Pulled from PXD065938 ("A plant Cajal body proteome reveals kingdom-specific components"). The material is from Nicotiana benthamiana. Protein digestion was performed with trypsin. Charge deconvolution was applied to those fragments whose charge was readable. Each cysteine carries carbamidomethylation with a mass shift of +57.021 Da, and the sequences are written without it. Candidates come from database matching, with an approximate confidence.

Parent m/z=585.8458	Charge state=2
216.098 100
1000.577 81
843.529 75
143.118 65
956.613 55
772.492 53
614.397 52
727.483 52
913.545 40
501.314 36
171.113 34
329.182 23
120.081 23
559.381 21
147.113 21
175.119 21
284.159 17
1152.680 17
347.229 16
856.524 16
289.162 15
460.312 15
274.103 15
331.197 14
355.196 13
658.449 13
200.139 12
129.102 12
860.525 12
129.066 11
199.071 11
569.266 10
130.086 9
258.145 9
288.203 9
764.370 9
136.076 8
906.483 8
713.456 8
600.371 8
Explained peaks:
- 175.119: y1
- 288.203: y2
- 501.314: y4
- 614.397: y5
- 727.483: y6
- 856.524: y7
- 913.545: y8
- 1000.577: y9
- 171.113: b2
- 258.145: b3
- 143.118: a2
- 274.103: int SGE
Match: GLSGELINVLR
Est. probability: 0.99
Alternative assignments: none
Molecular formula: C51H91N15O16
Mass error: +0.2 ppm
Bond coverage: 8 of 10
Order not shown by the fragments: G1-L2, N8-V9